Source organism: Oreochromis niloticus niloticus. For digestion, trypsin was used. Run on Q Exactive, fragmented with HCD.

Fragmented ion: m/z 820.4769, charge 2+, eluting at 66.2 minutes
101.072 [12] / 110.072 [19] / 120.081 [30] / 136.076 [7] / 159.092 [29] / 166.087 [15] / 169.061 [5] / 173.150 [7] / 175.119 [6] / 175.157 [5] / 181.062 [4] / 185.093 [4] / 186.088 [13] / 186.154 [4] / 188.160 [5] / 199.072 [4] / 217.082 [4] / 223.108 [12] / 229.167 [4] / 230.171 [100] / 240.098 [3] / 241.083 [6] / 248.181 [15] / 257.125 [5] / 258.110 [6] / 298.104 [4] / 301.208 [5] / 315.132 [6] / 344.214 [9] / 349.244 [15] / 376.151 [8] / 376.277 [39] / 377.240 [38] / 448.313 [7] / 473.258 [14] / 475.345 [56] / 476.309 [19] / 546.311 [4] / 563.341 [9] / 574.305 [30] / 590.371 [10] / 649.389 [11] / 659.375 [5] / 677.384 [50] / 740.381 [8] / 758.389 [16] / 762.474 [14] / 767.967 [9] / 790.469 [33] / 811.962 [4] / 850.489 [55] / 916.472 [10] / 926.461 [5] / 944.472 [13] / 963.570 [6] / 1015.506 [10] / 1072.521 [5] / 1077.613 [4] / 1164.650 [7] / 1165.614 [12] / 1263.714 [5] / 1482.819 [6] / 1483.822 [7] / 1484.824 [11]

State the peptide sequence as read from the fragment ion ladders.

In neutral form, the 2+ precursor at m/z 820.4769 has a mass of 1638.939 Da.

y ladder as read from the C-terminus, with water plus a proton (19.018) as the base:
y1 376.277: +357.259 = K(+229.16)
y2 475.345: +99.068 = V
y3 590.371: +115.026 = D
y5 850.489: +260.118 = possibly L/I + M(+15.99), or P + Y
y6 963.570: +113.081 = L/I
y7 1077.613: +114.043 = N
y8 1164.650: +87.037 = S
y9 1263.714: +99.064 = V
Gap between the last y ion and the whole peptide (MH+): 376.23 = F with the terminal +229.16

b ions: N-terminus first, starting mass one proton (1.007):
b1 377.240: +376.233 = F with the terminal +229.16
b2 476.309: +99.069 = V
b3 563.341: +87.032 = S
b4 677.384: +114.043 = N
b5 790.469: +113.085 = L/I
b ion 1165.614: +375.145 = an open gap
Remainder from the last b ion to MH+ minus water: 456.32 = possibly K(+229.16) + V

That gives [TMT6plex]-FVSNL(260.118 Da)DVK[TMT6plex]; these steps do not settle the rest. L stands for leucine or isoleucine, which have the same mass.

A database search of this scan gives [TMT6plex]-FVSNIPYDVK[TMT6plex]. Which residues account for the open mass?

The gap of 260.118 is PY, calculated 260.116.
Total: 1638.939 Da calculated, 1638.939 Da from the precursor.

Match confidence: 99%
Assigned peaks: 376.277 is y_1, 475.345 is y_2, 590.371 is y_3, 850.489 is y_5, 963.570 is y_6, 1077.613 is y_7, 1164.650 is y_8, 1263.714 is y_9, 377.240 is b_1, 476.309 is b_2, 563.341 is b_3, 677.384 is b_4, 790.469 is b_5, 1165.614 is b_8, 659.375 is b_4-H2O, 349.244 is a_1, 448.313 is a_2, 649.389 is a_4, 762.474 is a_5, 811.962 is parent-NH3++, 376.151 is int(PYD), 120.081 is immonium F, 136.076 is immonium Y, 230.171 is cleaved tag